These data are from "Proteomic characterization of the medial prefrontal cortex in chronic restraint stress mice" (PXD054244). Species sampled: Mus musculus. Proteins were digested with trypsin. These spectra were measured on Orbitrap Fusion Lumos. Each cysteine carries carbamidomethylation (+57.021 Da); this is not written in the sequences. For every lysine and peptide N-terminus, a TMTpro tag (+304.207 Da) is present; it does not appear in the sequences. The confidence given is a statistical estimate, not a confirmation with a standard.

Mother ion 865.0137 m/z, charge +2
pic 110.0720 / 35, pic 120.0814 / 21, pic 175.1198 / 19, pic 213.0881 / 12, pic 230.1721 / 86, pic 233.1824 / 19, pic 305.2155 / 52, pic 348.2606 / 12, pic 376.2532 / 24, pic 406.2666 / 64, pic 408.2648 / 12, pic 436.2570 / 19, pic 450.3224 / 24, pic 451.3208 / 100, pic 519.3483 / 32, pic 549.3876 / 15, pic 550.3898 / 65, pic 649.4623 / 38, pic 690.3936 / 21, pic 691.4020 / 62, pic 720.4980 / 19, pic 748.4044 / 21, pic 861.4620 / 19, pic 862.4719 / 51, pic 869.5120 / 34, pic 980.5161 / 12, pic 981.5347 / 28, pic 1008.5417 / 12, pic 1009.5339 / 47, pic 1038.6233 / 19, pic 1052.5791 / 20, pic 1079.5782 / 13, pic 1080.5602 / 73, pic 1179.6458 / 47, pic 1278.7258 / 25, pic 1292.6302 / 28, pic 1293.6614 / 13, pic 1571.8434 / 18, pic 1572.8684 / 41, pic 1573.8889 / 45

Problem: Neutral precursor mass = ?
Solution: M = (m/z − 1.00728) × 2 = 1728.013 Da.

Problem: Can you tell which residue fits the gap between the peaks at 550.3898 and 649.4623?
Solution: Gap: 99.0725 | Match: valine (V) | Residue mass: 99.0684

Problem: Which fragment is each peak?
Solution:
120.0814  imm(F)
305.2155  whole tag
406.2666  b(1)
451.3208  y(1)
519.3483  b(2)
550.3898  y(2)
649.4623  y(3)
691.4020  b(4)
720.4980  y(4)
748.4044  b(5)
862.4719  b(6)
981.5347  a(7)
1009.5339  b(7)
1038.6233  y(7)
1052.5791  a(8)
1080.5602  b(8)
1179.6458  b(9)
1278.7258  b(10)

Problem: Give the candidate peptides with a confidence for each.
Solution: TIGDGNFAVVK
Conf.: secure
Other possibilities: nothing close